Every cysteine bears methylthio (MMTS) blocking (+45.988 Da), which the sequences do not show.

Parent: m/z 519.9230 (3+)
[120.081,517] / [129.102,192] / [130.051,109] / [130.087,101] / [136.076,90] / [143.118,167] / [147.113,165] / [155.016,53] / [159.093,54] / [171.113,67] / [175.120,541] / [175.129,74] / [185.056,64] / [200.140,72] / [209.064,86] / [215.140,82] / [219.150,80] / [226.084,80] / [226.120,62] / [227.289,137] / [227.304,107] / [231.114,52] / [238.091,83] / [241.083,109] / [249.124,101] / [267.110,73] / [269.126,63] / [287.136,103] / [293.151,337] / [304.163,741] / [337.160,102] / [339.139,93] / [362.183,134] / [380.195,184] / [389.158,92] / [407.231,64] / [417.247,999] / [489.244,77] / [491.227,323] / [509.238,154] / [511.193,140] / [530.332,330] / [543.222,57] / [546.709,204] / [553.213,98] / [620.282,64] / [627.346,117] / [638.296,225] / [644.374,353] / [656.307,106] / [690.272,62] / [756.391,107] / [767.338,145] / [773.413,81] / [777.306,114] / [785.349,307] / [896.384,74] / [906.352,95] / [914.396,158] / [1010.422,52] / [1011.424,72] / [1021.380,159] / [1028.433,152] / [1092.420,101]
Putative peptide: ELHEFEENLIER 0.99
Elemental formula: C68H104N18O24
Calculated mass: 1556.7471 Da
Mass error: +0.1 ppm
Cleavages seen: 9 of 11
Neutral mass: 1556.747 Da
Peak assignments: 175.120 (y1); 304.163 (y2); 417.247 (y3); 530.332 (y4); 644.374 (y5); 773.413 (y6); 380.195 (b3); 509.238 (b4); 656.307 (b5); 785.349 (b6); 914.396 (b7); 1028.433 (b8); 287.136 (y2-NH3); 627.346 (y5-NH3); 756.391 (y6-NH3); 362.183 (b3-H2O); 491.227 (b4-H2O); 638.296 (b5-H2O); 767.338 (b6-H2O); 896.384 (b7-H2O); 1010.422 (b8-H2O); 215.140 (a2); 267.110 (internal HE); 543.222 (internal HEFE); 120.081 (imm. F)

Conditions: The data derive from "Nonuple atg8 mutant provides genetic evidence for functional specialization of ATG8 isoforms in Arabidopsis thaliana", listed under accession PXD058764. The specimen is from Arabidopsis thaliana. Experimental condition: strain: Col-0; material: seedlings, 7-day-old; extract: streptavidin pull-down of biotinylated proteins, on-bead trypsin digest. The protease used was trypsin. Mass spectrometer Orbitrap Exploris 480, fragmentation HCD.